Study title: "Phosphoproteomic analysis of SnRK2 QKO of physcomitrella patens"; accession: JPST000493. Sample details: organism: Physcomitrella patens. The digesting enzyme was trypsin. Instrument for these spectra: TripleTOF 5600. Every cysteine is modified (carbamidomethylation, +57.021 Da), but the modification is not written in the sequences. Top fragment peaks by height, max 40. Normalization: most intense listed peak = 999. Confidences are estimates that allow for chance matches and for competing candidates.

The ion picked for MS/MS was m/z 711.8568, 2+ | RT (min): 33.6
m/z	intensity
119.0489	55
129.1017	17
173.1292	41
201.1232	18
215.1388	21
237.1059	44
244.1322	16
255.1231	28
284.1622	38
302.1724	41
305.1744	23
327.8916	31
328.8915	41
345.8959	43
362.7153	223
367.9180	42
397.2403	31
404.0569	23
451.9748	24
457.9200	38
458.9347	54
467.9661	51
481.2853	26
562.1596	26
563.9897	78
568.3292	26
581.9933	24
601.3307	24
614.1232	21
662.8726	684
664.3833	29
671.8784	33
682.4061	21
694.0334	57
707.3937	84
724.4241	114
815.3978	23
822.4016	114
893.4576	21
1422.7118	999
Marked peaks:
173.1292,a2
201.1232,b2
284.1622,b3-H2O
302.1724,b3
362.7153,y6-H3PO4++
397.2403,b4-H2O
481.2853,internal PLNR
601.3307,b6
662.8726,precursor-H3PO4++
724.4241,y6-H3PO4
822.4016,y6
1422.7118,precursor
Best hit: SLTLADPLNRS(ph)R
Probability correct: 90%
Modified residues: phosphorylation on S11
Molecular formula: C56H100N19O22P
Calculated mass: 1421.7028 Da
Intensity explained: 70%
Cleavages seen: 3 of 11
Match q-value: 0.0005